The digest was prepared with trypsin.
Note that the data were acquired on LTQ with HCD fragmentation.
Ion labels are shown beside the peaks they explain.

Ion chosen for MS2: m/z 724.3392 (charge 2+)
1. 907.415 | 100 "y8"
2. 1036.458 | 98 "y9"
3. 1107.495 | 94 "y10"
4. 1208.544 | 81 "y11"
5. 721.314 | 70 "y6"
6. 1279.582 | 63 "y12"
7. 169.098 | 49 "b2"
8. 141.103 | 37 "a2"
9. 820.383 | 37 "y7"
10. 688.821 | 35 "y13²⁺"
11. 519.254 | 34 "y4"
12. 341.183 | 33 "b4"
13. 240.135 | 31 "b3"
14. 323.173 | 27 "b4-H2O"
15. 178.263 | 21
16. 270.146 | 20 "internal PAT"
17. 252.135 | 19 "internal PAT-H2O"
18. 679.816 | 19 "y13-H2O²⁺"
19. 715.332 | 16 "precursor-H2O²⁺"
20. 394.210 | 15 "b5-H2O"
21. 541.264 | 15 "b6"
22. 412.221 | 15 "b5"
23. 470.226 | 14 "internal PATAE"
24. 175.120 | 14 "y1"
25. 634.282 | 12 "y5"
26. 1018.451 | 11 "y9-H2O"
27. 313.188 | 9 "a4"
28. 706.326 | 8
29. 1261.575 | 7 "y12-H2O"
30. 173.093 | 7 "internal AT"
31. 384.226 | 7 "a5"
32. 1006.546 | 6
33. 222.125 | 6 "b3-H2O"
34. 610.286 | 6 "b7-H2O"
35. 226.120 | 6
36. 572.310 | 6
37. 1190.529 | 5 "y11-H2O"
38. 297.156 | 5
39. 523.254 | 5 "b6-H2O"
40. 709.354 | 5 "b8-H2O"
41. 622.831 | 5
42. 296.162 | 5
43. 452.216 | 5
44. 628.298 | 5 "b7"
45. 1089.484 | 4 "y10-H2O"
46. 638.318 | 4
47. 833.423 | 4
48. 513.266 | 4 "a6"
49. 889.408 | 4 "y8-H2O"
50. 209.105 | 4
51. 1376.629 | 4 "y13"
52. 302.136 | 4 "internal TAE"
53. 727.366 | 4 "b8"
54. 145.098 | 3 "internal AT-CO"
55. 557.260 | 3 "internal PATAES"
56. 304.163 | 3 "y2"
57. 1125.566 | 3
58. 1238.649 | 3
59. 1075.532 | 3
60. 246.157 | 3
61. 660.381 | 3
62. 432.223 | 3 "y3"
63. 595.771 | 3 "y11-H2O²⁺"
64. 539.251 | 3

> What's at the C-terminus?
Arginine (R).

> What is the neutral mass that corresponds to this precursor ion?
1446.664 Da, where the mass equals 2 times (m/z − 1.00728).

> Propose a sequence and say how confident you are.
  APATAESVSDSQER - 99%

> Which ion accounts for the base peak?
The identity of the m/z 907.415 peak is y8: the last 8 residues (SVSDSQER), charge 1+.

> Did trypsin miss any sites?
No, none.